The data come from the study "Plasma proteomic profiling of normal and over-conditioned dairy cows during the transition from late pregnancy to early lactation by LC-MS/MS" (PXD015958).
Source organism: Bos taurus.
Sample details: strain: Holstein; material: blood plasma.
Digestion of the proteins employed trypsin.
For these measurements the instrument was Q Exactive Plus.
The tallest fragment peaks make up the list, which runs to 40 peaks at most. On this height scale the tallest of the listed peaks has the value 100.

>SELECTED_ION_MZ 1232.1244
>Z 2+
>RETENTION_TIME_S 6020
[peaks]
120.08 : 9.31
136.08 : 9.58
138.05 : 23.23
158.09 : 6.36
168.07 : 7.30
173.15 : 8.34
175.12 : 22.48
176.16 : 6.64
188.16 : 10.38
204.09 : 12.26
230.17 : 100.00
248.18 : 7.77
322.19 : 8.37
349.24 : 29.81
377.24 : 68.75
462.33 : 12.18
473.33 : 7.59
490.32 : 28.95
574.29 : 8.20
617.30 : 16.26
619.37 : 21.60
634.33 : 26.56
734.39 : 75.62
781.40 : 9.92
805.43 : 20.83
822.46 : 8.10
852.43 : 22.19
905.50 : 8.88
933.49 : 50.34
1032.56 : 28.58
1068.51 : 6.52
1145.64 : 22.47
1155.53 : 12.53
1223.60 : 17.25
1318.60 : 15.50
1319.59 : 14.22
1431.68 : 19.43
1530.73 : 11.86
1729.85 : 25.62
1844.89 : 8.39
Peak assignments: {"y1 +R": 175.12, "y2 +F": 322.19, "y5 +PTN": 634.33, "y6 +F": 781.40, "y7 +A": 852.43, "y9 +SE": 1068.51, "y10 +S": 1155.53, "y11 +Y": 1318.60, "y12 +L": 1431.68, "y13 +V": 1530.73, "y15 +AQ": 1729.85, "y16 +D": 1844.89, "b1 +(tmt)-F": 377.24, "b2 +I": 490.32, "b3 +E": 619.37, "b4 +D": 734.39, "b5 +A": 805.43, "b6 +Q": 933.49, "b7 +V": 1032.56, "b8 +L": 1145.64, "y1-NH3": 158.09, "y5-NH3": 617.30, "a1": 349.24, "a2": 462.33, "a6": 905.50, "parent-NH3^2": 1223.60, "imm F": 120.08, "imm Y": 136.08, "cleaved tag": 230.17}
Possible sequences:
  (tmt)-FIEDAQVLYSSEAFPTNFR 99%
PTMs: a TMT 6/10/11-plex tag on the N-terminus
Formula: C111[13C]4H168N25[15N]O34
Mass error: +0.9 ppm
Bond coverage: 15 of 18
Residues whose order the peaks leave open: S11-E12, P15-N17